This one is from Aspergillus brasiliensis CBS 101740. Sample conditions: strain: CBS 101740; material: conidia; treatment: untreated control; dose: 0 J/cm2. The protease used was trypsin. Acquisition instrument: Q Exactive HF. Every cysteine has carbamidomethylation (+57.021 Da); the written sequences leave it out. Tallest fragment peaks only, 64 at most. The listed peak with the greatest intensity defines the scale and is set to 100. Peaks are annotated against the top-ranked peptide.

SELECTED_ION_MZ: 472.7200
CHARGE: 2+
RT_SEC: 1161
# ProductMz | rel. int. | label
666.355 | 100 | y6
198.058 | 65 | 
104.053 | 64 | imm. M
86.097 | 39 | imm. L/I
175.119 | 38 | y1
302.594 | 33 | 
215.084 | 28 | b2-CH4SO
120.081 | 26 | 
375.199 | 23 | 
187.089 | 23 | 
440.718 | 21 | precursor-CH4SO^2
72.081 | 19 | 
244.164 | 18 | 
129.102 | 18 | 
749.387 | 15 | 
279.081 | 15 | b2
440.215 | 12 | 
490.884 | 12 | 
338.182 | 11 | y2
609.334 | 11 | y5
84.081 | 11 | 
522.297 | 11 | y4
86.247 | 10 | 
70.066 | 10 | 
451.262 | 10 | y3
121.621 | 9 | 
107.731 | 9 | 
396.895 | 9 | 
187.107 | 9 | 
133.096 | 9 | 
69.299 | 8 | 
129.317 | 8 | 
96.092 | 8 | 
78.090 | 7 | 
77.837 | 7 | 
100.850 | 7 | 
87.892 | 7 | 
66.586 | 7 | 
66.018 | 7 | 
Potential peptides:
1) M[Oxidation]MGSALYR: 0.50
2) MM[Oxidation]GSALYR: 0.45
The doubt is over which residue is modified.
From protein: linoleate 8R-lipoxygenase (ASPBRDRAFT_127895, A0A1L9UH05) | Organism: Aspergillus brasiliensis